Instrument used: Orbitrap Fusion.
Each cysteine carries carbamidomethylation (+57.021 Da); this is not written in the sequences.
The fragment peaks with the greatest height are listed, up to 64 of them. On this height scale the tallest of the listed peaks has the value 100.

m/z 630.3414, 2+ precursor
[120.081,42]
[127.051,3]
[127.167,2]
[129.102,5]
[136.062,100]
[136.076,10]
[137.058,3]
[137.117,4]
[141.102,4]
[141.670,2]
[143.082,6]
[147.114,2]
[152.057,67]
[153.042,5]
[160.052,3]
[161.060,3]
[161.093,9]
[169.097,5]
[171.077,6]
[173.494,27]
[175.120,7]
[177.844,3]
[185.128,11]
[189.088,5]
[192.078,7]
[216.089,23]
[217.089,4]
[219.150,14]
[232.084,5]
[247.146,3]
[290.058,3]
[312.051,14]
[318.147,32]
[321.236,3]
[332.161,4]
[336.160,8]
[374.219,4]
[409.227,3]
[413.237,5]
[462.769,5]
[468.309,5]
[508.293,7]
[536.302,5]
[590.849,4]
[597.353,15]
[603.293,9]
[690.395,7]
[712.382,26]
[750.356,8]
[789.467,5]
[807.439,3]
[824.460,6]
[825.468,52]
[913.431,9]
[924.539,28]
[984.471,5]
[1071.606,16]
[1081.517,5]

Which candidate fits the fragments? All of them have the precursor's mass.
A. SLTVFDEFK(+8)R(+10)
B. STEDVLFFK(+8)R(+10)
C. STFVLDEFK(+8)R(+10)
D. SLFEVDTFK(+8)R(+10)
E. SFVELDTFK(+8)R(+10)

Answer: C (STFVLDEFK(+8)R(+10)). For the b and y ions, the match counts are 5 for A, 6 for B, 13 for C, 3 for D and 3 for E.

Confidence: 99%
Marked peaks: 185.128 -> y1, 321.236 -> y2, 468.309 -> y3, 597.353 -> y4, 712.382 -> y5, 825.468 -> y6, 413.237 -> y6^2, 924.539 -> y7, 462.769 -> y7^2, 1071.606 -> y8, 536.302 -> y8^2, 189.088 -> b2, 336.160 -> b3, 807.439 -> y6-H2O, 171.077 -> b2-H2O, 318.147 -> b3-H2O, 161.093 -> a2, 219.150 -> internal FV-CO, 247.146 -> internal FV, 120.081 -> imm. F